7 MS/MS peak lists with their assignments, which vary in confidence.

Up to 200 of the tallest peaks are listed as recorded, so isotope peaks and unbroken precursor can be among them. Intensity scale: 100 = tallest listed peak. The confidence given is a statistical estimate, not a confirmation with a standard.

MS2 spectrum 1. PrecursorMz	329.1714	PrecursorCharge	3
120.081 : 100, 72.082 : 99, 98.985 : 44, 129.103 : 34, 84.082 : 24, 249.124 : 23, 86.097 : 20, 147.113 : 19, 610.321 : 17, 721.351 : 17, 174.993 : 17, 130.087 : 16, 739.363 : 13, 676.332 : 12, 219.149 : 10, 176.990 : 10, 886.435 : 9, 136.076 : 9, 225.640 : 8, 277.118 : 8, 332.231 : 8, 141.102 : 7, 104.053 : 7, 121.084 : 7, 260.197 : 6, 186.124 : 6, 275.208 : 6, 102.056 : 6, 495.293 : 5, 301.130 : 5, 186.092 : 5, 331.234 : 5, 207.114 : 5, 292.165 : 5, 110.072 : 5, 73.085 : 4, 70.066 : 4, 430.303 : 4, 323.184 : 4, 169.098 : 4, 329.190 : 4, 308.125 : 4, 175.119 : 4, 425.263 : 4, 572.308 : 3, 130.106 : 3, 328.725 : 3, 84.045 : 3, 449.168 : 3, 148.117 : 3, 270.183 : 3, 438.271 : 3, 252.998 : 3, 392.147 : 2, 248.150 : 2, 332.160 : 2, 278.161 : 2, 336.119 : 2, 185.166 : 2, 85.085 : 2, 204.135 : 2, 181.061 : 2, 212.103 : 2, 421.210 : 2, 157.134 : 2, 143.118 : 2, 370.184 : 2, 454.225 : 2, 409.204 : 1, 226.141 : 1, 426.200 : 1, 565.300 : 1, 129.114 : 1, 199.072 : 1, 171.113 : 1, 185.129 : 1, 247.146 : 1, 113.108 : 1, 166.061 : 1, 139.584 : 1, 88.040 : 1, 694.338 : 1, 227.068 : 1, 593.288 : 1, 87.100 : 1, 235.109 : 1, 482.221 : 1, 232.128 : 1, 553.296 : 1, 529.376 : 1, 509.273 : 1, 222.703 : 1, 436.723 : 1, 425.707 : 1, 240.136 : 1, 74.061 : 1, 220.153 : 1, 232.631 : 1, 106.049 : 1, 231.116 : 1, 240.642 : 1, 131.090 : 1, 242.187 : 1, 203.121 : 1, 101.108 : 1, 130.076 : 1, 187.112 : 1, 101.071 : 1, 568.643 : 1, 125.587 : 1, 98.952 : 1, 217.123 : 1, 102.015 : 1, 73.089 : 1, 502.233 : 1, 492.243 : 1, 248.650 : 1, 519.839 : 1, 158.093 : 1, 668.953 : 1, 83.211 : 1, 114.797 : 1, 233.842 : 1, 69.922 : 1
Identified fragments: 72.082 (V immonium); 73.085 (V immonium M+1); 74.061 (y1(2+)); 84.045 (E-18 immonium); 84.082 (K-17 immonium); 85.085 (K-17 immonium M+1); 88.040 (D immonium); 101.108 (K immonium); 102.056 (E immonium); 120.081 (F immonium); 121.084 (F immonium M+1); 129.103 (y1-18); 130.087 (y1-17); 131.090 (y1-17 M+1); 136.076 (Y immonium); 147.113 (y1); 148.117 (y1 M+1); 219.149 (a2); 220.153 (a2 M+1); 247.146 (b2); 248.150 (y3(2+)); 248.650 (y3(2+) M+1); 249.124 (internal FE-28); 277.118 (internal FE); 332.231 (y2); 370.184 (y5(2+)); 392.147 (internal FED); 495.293 (y3); 593.288 (y4-17); 610.321 (y4); 721.351 (y5-18); 739.363 (y5); 886.435 (y6)
Plausible peptides:
* VFEDYK[Carbamidomethyl]K - 0.70

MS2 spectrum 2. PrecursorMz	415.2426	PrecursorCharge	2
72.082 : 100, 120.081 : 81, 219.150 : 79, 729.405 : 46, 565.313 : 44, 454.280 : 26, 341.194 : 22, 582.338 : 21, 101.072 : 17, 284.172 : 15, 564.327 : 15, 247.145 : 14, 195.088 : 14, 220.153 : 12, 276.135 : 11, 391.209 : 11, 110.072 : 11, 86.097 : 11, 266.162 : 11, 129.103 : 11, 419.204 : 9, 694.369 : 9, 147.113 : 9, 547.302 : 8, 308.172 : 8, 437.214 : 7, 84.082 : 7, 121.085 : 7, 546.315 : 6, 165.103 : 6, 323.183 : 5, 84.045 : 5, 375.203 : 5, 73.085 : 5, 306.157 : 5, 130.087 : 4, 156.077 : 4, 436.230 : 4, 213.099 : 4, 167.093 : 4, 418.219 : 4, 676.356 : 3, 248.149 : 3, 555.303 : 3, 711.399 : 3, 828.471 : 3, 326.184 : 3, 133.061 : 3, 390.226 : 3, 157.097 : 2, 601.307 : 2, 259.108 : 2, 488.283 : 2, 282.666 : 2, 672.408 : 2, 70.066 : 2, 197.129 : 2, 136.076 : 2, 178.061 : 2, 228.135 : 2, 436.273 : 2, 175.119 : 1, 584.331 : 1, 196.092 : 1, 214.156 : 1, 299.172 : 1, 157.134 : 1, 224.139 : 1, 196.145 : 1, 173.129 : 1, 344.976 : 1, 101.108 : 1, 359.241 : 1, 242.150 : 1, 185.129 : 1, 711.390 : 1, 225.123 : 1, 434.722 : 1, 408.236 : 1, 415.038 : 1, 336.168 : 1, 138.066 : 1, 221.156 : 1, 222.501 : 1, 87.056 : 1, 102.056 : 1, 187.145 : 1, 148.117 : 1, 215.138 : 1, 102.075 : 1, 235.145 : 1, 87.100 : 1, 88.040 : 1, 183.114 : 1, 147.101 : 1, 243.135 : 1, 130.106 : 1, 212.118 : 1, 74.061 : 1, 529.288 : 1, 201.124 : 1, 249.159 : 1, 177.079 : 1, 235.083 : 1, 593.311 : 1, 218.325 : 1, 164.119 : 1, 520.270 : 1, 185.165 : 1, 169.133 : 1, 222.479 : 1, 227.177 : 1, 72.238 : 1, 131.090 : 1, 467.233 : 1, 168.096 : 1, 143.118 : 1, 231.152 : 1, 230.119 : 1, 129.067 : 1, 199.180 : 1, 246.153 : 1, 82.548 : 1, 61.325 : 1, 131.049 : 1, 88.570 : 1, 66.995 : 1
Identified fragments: 70.066 (P immonium); 84.045 (E-18 immonium); 86.097 (L/I immonium); 87.100 (L/I immonium M+1); 102.056 (E immonium); 175.119 (y1); 246.153 (y2); 323.183 (b3-18); 341.194 (b3); 375.203 (y3); 454.280 (b4); 488.283 (y4); 565.313 (b5-18); 828.471 (p)
Plausible peptides:
* SRPLEAR with an M+1 precursor - 0.65

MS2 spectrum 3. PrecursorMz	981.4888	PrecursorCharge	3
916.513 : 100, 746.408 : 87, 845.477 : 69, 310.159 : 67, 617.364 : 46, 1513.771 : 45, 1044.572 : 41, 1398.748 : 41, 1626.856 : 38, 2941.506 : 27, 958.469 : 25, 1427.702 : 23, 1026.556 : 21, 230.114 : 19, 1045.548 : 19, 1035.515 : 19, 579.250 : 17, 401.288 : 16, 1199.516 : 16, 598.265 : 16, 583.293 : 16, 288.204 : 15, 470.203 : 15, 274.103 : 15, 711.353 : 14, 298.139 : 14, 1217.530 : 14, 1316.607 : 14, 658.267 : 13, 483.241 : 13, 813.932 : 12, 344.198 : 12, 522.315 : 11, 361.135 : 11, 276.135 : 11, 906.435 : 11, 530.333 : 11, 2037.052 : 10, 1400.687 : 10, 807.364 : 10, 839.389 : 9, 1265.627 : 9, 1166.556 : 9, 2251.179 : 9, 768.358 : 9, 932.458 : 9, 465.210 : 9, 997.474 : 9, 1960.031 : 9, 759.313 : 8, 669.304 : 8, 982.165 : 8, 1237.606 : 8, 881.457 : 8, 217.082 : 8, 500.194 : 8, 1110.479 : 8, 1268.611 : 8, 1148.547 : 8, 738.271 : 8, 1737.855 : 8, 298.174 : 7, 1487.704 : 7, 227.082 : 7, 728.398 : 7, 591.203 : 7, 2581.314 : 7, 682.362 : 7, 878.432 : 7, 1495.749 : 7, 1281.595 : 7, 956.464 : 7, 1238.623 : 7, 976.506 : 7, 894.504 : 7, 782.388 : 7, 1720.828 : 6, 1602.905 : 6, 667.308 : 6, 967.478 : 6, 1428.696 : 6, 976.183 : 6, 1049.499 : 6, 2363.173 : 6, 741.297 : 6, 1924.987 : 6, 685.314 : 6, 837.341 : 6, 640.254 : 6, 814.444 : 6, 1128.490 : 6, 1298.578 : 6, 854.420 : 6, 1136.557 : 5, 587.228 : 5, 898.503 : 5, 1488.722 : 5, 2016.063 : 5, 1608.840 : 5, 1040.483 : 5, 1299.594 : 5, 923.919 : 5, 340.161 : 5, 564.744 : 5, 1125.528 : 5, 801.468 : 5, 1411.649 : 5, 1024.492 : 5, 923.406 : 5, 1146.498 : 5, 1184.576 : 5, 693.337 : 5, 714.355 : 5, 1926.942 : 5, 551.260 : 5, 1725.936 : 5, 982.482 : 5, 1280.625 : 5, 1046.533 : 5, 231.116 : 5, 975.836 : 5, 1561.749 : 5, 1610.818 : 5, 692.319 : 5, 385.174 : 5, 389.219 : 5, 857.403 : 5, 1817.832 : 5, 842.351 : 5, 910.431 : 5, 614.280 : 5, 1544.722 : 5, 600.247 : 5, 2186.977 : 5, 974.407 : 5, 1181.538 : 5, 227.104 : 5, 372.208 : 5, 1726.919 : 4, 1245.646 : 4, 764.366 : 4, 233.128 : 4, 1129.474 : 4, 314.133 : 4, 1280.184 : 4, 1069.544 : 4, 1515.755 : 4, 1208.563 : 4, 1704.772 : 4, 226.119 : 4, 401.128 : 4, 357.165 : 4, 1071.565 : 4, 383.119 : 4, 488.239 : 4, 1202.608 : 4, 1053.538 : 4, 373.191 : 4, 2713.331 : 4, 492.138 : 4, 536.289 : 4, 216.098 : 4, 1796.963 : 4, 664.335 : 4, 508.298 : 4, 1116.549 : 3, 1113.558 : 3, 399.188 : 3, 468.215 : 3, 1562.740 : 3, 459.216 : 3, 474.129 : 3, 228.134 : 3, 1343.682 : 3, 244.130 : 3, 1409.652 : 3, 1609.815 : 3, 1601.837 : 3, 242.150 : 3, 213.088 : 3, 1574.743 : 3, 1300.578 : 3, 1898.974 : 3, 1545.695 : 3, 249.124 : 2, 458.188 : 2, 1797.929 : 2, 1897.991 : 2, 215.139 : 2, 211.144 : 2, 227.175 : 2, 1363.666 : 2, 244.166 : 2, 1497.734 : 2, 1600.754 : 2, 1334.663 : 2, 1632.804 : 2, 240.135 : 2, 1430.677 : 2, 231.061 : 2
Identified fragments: 216.098 (internal TN); 217.082 (internal ES); 226.119 (internal ATA-18); 227.104 (internal PE); 227.175 (internal LL); 244.130 (internal ATA); 274.103 (b3); 288.204 (y2); 298.139 (internal PEA); 314.133 (internal ESP); 361.135 (b4); 385.174 (internal SPEA); 399.188 (internal PEAT); 401.288 (y3); 458.188 (b5); 483.241 (internal K[Biotin]Q); 530.333 (y4); 583.293 (internal LDK[Biotin]); 587.228 (b6); 598.265 (internal DK[Biotin]Q); 614.280 (internal PEATTN); 617.364 (y5); 640.254 (b7-18); 658.267 (b7); 669.304 (internal DK[Biotin]QA); 682.362 (internal VLDK[Biotin]); 711.353 (internal LDK[Biotin]Q); 728.398 (y6-18); 741.297 (b8-18); 746.408 (y6); 759.313 (b8); 813.932 (y12(2+)); 842.351 (b9-18); 845.477 (y7); 898.503 (y8-18); 916.513 (y8); 974.407 (b10); 976.506 (y16-17(2+)); 1026.556 (y9-18); 1040.483 (b19-18(2+)); 1044.572 (y9); 1049.499 (b19(2+)); 1128.490 (b12-18); 1129.474 (b12-17); 1146.498 (b12); 1199.516 (b13-18); 1217.530 (b13); 1298.578 (b14-18); 1316.607 (b14); 1398.748 (y10); 1495.749 (y11-18); 1513.771 (y11); 1544.722 (b16); 1608.840 (y12-18); 1609.815 (y12-17); 1610.818 (y12-17 M+1); 1626.856 (y12); 1725.936 (y13); 1796.963 (y14); 1897.991 (y15)
Plausible peptides:
* SGESPEATTNATAVLDK[Biotin]QAVESELLR - 0.90
Monoisotopic mass: 2941.4339 Da; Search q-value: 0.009; Taxon: Sordaria macrospora

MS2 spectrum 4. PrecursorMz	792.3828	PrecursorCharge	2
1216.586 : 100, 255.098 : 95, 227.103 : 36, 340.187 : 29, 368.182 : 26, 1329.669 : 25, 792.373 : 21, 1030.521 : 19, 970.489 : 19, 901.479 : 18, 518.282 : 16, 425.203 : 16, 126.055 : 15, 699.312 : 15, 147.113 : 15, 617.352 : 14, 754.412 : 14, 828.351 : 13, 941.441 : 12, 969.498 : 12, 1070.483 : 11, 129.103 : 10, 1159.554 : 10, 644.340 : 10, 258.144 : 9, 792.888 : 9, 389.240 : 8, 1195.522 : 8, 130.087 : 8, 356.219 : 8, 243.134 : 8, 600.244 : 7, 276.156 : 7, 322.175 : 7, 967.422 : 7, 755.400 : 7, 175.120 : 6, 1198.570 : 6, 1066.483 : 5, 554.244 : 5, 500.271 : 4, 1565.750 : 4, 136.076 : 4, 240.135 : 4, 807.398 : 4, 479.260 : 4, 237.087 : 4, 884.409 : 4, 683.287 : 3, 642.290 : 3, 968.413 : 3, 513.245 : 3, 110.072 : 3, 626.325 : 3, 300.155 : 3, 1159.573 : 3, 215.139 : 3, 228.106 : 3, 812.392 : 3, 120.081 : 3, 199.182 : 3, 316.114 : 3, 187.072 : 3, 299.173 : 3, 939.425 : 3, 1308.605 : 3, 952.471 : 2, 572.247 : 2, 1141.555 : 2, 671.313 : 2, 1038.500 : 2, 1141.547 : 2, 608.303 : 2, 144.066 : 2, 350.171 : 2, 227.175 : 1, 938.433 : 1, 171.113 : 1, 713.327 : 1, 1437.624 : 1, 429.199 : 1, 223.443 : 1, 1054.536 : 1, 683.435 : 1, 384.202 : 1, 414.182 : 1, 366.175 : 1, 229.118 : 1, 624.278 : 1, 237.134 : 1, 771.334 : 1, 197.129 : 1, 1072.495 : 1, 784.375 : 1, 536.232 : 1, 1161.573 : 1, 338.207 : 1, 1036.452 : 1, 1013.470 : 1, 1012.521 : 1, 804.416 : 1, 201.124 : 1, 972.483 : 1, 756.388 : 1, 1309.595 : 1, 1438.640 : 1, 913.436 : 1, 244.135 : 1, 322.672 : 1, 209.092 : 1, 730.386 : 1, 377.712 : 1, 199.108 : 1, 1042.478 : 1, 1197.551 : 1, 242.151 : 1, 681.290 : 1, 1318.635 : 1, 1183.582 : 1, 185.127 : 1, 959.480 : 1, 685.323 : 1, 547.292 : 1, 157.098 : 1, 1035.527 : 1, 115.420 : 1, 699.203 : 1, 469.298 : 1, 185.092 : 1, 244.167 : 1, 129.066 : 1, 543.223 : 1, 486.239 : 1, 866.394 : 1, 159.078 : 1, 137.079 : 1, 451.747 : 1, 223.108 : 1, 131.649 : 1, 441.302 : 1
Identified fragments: 110.072 (H immonium); 129.103 (y1-18); 130.087 (y1-17); 147.113 (y1); 258.144 (y2-18); 276.156 (y2); 389.240 (y3); 500.271 (y4-18); 518.282 (y4); 1066.483 (b8); 1195.522 (b9); 1308.605 (b10)
Plausible peptides:
* HERDRN[Deamidated]AWEIEK - 0.70

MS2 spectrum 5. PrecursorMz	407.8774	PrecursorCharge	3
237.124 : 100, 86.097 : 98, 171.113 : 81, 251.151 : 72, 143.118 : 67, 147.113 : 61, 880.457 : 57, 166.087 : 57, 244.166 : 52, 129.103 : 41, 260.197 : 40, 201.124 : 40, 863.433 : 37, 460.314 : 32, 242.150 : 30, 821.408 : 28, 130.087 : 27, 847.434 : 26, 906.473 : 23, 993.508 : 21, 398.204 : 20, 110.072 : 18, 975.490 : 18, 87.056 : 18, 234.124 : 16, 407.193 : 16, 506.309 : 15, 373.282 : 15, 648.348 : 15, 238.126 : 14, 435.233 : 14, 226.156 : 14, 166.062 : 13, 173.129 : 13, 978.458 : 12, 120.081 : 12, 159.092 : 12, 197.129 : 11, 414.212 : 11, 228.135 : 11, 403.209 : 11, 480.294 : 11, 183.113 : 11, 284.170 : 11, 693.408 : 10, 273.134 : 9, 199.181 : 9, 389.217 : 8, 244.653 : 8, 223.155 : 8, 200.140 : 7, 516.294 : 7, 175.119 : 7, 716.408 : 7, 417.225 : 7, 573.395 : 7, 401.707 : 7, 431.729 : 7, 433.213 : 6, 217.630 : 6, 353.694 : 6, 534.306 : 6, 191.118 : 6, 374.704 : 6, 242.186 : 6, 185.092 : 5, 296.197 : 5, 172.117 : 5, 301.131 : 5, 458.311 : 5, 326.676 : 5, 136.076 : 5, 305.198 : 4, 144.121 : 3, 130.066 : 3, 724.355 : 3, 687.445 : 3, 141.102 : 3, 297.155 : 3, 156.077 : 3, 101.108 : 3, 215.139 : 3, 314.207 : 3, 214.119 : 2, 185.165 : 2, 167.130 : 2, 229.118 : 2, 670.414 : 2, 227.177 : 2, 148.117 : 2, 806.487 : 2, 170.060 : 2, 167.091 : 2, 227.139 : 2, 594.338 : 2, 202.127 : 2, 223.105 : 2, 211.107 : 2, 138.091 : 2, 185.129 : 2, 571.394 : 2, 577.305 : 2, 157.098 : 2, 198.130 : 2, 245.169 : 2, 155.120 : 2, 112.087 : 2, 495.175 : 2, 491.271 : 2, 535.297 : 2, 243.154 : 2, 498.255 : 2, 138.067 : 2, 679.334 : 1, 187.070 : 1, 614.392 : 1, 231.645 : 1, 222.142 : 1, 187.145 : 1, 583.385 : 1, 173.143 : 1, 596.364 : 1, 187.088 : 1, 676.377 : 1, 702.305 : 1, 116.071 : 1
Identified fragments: 86.097 (L/I immonium); 101.108 (K immonium); 112.087 (R-17 immonium); 129.103 (y1-18); 130.087 (y1-17); 147.113 (y1); 148.117 (y1 M+1); 201.124 (a2); 202.127 (a2 M+1); 211.107 (b2-18); 226.156 (y2-18); 227.139 (y2-17); 229.118 (b2); 244.166 (y2); 245.169 (y2 M+1); 495.175 (b4); 863.433 (b7); 975.490 (y8-18); 978.458 (b8); 993.508 (y8)
Plausible peptides:
* DLVEVLRDPK plus a calcium ion in place of two protons (+37.947 Da), site not determined - 0.85
Taxon: Sordaria macrospora

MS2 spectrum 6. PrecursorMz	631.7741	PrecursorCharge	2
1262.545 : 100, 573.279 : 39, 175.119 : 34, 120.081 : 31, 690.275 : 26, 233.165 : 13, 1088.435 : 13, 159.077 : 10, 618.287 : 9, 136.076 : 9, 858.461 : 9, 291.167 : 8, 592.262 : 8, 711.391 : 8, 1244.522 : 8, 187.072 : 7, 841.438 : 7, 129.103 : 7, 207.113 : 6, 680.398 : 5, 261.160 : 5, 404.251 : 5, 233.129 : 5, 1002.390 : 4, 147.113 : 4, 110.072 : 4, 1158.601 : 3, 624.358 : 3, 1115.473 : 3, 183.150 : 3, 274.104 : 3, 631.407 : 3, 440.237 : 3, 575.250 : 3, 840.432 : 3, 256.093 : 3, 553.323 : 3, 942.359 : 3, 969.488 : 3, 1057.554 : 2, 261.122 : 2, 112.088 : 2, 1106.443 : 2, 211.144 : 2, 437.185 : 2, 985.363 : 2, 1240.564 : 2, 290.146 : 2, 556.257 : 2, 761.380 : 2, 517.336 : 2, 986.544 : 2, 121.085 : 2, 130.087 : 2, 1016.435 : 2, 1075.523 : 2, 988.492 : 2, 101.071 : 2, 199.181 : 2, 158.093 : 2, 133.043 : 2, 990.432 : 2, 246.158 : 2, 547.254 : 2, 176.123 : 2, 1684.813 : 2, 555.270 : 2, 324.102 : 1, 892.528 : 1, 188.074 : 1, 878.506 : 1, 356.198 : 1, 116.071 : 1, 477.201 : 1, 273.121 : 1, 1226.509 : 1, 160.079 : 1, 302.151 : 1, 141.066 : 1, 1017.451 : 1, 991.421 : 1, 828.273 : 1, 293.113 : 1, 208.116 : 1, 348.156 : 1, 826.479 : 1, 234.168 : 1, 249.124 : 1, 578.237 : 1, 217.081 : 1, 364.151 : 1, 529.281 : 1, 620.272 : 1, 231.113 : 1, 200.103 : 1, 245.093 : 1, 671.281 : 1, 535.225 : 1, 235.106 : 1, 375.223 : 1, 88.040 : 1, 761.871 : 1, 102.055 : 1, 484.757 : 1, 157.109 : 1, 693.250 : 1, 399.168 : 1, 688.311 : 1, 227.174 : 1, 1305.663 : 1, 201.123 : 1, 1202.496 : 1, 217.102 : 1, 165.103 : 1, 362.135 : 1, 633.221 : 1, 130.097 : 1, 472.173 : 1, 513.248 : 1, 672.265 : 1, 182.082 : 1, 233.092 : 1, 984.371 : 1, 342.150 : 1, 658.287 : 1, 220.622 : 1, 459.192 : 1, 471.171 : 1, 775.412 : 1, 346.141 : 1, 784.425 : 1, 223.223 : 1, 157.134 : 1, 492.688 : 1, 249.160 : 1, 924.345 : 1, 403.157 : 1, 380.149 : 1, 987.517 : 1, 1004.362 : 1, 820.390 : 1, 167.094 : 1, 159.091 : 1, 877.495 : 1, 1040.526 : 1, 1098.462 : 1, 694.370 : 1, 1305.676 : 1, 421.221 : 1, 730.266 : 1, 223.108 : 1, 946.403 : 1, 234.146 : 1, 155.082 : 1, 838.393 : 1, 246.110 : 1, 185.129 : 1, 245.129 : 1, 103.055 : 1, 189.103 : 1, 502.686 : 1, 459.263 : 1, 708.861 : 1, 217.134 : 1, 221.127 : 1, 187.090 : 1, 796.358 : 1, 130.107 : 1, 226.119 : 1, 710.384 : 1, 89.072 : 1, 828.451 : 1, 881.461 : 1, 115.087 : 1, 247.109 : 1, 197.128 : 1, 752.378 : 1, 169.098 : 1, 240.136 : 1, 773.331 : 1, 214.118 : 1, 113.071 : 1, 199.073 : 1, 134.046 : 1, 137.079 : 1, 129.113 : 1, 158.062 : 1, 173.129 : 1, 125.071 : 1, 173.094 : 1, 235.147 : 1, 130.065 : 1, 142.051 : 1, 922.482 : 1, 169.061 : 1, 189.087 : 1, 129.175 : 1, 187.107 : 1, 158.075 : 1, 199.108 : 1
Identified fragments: 88.040 (D immonium); 112.088 (R-17 immonium); 120.081 (F immonium); 121.085 (F immonium M+1); 129.113 (R immonium); 136.076 (Y immonium); 137.079 (Y immonium M+1); 157.109 (y1-18); 158.093 (y1-17); 159.091 (W immonium); 175.119 (y1); 176.123 (y1 M+1); 233.165 (a2); 234.168 (a2 M+1); 261.160 (b2); 273.121 (y2-17); 290.146 (y2); 399.168 (internal DPW); 547.254 (a4); 555.270 (y4-18); 556.257 (y4-17); 573.279 (y4); 575.250 (b4); 671.281 (y5-17); 672.265 (b5-18); 688.311 (y5); 690.275 (b5); 985.363 (y7-17); 1002.390 (y7); 1088.435 (b8); 1098.462 (y8-17); 1115.473 (y8); 1262.545 (p)
Plausible peptides:
* FLYEDPWDR with a sodium ion in place of a proton (+21.982 Da) (unlocalised) - 0.90
Taxon: Sordaria macrospora

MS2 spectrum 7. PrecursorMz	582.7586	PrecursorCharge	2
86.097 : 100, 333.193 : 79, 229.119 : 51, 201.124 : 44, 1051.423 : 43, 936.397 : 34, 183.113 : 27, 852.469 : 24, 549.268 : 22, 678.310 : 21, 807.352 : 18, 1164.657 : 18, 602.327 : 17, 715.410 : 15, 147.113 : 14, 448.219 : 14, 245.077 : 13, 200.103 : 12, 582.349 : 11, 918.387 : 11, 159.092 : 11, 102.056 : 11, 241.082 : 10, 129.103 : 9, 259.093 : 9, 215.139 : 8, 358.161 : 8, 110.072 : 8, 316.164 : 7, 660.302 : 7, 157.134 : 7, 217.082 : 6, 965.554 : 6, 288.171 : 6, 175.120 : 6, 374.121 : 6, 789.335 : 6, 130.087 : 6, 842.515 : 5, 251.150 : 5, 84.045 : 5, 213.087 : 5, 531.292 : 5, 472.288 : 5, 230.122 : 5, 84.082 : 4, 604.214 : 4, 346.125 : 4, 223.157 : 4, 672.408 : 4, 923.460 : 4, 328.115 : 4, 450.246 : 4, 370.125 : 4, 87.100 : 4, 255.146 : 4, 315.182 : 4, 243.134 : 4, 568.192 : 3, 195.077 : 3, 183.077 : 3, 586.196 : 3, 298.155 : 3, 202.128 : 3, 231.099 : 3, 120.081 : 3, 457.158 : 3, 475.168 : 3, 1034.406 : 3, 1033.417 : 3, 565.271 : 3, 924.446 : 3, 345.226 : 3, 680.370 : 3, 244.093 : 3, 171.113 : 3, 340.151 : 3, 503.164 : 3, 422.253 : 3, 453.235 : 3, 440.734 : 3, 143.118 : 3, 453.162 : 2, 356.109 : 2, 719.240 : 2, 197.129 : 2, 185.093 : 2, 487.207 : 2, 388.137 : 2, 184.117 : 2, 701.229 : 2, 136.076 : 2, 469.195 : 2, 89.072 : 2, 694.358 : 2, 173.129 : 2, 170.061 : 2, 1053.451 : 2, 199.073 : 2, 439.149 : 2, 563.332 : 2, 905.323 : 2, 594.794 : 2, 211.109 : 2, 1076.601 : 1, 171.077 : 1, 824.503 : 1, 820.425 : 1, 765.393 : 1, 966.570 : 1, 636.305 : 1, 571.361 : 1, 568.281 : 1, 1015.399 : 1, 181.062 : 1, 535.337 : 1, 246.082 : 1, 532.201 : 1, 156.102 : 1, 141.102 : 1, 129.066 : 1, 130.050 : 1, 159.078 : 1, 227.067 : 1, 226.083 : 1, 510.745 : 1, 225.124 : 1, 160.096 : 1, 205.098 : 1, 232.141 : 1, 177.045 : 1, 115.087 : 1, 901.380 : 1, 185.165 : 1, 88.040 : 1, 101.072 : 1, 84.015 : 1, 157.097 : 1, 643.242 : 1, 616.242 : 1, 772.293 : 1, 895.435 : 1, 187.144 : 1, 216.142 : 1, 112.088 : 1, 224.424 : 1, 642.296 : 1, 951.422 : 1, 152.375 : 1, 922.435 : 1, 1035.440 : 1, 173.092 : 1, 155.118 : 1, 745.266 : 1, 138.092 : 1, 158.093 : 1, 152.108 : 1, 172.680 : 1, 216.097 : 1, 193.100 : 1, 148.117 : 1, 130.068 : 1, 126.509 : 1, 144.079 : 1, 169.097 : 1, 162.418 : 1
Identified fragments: 84.045 (E-18 immonium); 84.082 (K-17 immonium); 86.097 (L/I immonium); 87.100 (L/I immonium M+1); 88.040 (D immonium); 102.056 (E immonium); 129.103 (y1-18); 130.087 (y1-17); 147.113 (y1); 148.117 (y1 M+1); 159.092 (W immonium); 160.096 (W immonium M+1); 199.073 (internal TD-18); 201.124 (a2); 202.128 (a2 M+1); 211.109 (b2-18); 213.087 (internal ET-18); 217.082 (internal TD); 227.067 (internal DE-18); 229.119 (b2); 230.122 (b2 M+1); 231.099 (internal ET); 241.082 (internal EE-18); 245.077 (internal DE); 246.082 (internal DE M+1); 259.093 (internal EE); 315.182 (y2-18); 316.164 (y2-17); 328.115 (internal ETD-18); 333.193 (y2); 340.151 (b3-18); 346.125 (internal ETD); 356.109 (internal DEE-18); 358.161 (b3); 370.125 (internal EEE-18); 374.121 (internal DEE); 388.137 (internal EEE); 448.219 (y3); 469.195 (b4-18); 475.168 (internal EETD); 487.207 (b4); 503.164 (internal DEEE); 532.201 (internal ETDW); 549.268 (y4); 616.242 (b5); 660.302 (y5-18); 678.310 (y5); 789.335 (y6-18); 807.352 (y6); 918.387 (y7-18); 936.397 (y7); 1033.417 (y8-18); 1034.406 (y8-17); 1051.423 (y8)
Plausible peptides:
* LDEEETDWK - 0.99
Monoisotopic mass: 1163.4982 Da; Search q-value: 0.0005; Taxon: Sordaria macrospora

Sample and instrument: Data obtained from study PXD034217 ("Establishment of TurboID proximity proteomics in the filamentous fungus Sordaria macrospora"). The sample comes from Sordaria macrospora. The digesting enzyme was trypsin. The data come from Q Exactive HF. Charge deconvolution was applied to those fragments whose charge was readable.